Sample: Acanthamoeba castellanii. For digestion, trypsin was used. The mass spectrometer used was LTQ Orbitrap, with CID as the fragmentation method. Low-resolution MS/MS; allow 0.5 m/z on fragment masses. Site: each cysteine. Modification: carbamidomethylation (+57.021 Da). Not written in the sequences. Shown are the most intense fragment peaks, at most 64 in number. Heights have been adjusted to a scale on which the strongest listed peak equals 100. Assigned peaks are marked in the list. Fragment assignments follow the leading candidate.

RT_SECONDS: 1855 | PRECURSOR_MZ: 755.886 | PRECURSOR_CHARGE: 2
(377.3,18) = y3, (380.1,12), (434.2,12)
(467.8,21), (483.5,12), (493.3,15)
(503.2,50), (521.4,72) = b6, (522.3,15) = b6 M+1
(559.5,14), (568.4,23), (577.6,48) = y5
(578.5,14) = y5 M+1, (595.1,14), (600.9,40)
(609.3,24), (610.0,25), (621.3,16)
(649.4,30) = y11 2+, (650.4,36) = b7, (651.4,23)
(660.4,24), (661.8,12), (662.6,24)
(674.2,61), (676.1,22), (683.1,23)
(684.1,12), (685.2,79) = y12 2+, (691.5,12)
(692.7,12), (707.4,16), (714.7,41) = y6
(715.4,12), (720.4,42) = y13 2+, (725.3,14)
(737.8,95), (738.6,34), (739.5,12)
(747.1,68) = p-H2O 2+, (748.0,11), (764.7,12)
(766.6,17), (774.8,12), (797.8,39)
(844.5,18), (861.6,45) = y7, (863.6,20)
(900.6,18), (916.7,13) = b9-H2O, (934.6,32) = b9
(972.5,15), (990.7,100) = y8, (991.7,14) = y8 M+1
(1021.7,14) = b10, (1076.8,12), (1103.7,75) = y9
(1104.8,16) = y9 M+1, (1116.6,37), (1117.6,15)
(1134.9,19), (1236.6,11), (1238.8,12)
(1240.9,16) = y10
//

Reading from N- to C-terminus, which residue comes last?
Lysine (K)

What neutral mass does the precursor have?
Applying (m/z − 1.00728) × 2 yields 1509.757 Da.

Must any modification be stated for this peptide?
No.

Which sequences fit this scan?
AAAGHIEFHSLTEK (confidence 99%)

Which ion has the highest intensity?
m/z 990.7: y8, the last 8 residues (EFHSLTEK), charge 1+.

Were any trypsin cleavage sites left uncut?
Count: 0.

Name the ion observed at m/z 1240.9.
m/z 1240.9, ion y10, the last 10 residues (HIEFHSLTEK), charge 1+.

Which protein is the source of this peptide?
Proteasome subunit alpha type (ACA1_170940, L8HH61), residues 218 to 231.